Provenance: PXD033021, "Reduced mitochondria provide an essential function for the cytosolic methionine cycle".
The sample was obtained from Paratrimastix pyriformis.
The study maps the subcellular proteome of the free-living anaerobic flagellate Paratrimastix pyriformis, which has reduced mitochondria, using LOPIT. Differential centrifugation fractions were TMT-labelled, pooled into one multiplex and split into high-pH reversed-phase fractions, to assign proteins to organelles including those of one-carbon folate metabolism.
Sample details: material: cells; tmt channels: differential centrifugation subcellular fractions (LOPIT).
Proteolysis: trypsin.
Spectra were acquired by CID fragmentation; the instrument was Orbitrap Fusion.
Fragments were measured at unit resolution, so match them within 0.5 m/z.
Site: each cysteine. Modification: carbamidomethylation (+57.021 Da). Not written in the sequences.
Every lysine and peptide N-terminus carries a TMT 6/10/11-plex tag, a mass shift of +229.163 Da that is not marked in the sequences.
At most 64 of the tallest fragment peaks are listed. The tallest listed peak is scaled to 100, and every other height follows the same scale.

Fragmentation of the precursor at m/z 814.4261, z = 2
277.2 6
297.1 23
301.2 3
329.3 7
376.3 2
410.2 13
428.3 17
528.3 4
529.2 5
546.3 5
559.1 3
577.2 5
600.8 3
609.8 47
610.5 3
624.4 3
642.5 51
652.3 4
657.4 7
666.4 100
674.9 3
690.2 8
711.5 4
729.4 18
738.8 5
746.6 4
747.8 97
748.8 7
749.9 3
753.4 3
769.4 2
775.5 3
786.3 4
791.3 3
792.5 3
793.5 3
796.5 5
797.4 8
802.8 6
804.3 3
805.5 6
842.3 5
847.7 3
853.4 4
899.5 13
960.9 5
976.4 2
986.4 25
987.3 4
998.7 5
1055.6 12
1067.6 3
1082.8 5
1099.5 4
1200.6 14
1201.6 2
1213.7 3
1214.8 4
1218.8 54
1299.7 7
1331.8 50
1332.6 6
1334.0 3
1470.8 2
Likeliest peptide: VVTISGPDGYIYD - 0.99
Theoretical neutral mass: 1626.8344 Da; Mass error: +2.0 ppm; Explained intensity: 46%; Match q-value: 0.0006
Peak identities: 1218.8 b10; 642.5 b4; 1331.8 b11; 986.4 y9; 297.1 y2; 729.4 b5; 428.3 b2; 1200.6 y11; 410.2 y3; 899.5 y8; 1055.6 b9; 1299.7 y12; 329.3 b1; 805.5 precursor-H2O^2; 998.7 b8; 842.3 y7; 1099.5 y10; 711.5 b5-H2O; 987.3 y9 13C; 624.4 b4-H2O; 301.2 a1; 1201.6 y11 13C